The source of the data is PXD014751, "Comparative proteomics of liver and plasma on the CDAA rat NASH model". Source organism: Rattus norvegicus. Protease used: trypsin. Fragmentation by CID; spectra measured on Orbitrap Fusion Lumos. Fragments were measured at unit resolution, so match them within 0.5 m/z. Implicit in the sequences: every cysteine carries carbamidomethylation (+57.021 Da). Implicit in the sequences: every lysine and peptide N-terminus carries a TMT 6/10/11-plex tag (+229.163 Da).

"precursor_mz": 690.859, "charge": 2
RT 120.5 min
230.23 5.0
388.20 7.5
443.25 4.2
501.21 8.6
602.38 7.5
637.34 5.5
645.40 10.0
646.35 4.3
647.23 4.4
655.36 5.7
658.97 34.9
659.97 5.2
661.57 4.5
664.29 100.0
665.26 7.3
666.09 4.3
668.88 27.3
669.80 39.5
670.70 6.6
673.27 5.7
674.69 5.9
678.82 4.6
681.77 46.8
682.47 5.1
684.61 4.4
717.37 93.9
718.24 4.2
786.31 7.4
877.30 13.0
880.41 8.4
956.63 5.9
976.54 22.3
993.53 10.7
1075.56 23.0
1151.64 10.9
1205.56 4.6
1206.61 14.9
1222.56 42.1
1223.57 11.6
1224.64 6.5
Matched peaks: 664.29 y(5); 880.41 y(7) +TD; 993.53 y(8) +L; 501.21 b(3) +GTL; 602.38 b(4) +T; 717.37 b(5) +D; 877.30 b(6) +C; 976.54 b(7) +V; 1075.56 b(8) +V; 1206.61 b(9) +M; 647.23 y(5)-NH3; 681.77 precursor-H2O²⁺; 665.26 y(5) M+1; 718.24 b(5) M+1
Proposed peptide: GTLTDCVVMR, firm
Modified residues: only the fixed ones | Chemical formula: C54[13C]4H102N15[15N]O18S2 | Monoisotopic mass: 1379.7104 Da | Matched intensity: 57% | Bonds covered: 8 of 9 | Neutral mass: 1379.703 Da | Order not shown by the fragments: G1-T2